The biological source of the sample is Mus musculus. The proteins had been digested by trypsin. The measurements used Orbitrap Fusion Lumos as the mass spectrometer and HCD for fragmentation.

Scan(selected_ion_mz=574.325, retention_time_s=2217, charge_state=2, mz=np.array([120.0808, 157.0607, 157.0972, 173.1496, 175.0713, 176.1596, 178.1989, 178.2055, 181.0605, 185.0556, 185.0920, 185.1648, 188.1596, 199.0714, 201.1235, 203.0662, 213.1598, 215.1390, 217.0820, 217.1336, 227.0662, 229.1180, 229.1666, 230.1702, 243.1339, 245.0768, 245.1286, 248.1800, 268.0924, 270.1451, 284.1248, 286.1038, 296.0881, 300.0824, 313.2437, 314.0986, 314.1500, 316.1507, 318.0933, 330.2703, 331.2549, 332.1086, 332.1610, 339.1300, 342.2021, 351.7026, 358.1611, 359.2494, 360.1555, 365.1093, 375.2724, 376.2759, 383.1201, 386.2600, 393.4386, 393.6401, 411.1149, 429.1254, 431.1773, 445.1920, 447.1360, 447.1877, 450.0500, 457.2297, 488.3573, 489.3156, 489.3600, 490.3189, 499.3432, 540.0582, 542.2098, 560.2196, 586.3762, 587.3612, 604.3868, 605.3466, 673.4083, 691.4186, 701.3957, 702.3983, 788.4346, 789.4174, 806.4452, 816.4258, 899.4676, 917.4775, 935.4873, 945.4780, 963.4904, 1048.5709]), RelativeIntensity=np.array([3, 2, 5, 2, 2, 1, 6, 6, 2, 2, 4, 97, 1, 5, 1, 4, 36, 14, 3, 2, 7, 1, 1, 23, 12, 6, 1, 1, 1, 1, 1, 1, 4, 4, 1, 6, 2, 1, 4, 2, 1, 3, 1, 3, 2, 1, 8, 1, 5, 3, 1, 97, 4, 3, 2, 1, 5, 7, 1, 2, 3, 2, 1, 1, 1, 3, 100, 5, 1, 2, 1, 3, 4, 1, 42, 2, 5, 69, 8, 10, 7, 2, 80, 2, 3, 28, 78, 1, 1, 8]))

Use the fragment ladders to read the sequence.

From precursor m/z 574.325 and charge 2+, the neutral mass comes to 1146.635 Da.

Series: y; read from: C-terminus; start: water plus a proton (19.018):
y1 376.2759: +357.2581 = K(+229.16)
y2 489.3600: +113.0841 = L/I
y3 604.3868: +115.0268 = D
y4 691.4186: +87.0318 = S
y5 806.4452: +115.0266 = D
y6 935.4873: +129.0421 = E
y7 1048.5709: +113.0836 = L/I
The whole peptide (MH+) lies 99.07 above the last y ion, matching V

Beginning at a proton (1.007), read the b ions from the N-terminus:
b2 213.1598: +212.1525 = a gap that fits L/I + V (order open)
b3 342.2021: +129.0423 = E
b4 457.2297: +115.0276 = D

The matched peptide reads VLEDSDLK[TMT6plex] and has a calculated mass of 1146.634 Da. Caveat: nothing in these steps tells L from I.

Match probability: 0.99
Fragment matches: {"DS-CO internal": 175.0713, "DS-H2O internal": 185.0556, "a2": 185.1648, "DL-CO internal": 201.1235, "DS internal": 203.0662, "b2": 213.1598, "LE-CO internal": 215.1390, "ED-CO internal": 217.0820, "ED-H2O internal": 227.0662, "DL internal": 229.1180, "intact tag": 230.1702, "LE internal": 243.1339, "ED internal": 245.0768, "DSD-H2O internal": 300.0824, "EDS-H2O internal": 314.0986, "SDL internal": 316.1507, "DSD internal": 318.0933, "EDS internal": 332.1086, "b3": 342.2021, "LED internal": 358.1611, "y1-NH3": 359.2494, "y1": 376.2759, "DSDL internal": 431.1773, "LEDS internal": 445.1920, "EDSD internal": 447.1360, "b4": 457.2297, "y2": 489.3600, "y3-H2O": 586.3762, "y3-NH3": 587.3612, "y3": 604.3868, "y4-H2O": 673.4083, "y4": 691.4186, "y5-H2O": 788.4346, "y5-NH3": 789.4174, "y5": 806.4452, "y6-H2O": 917.4775, "y6": 935.4873, "y7": 1048.5709}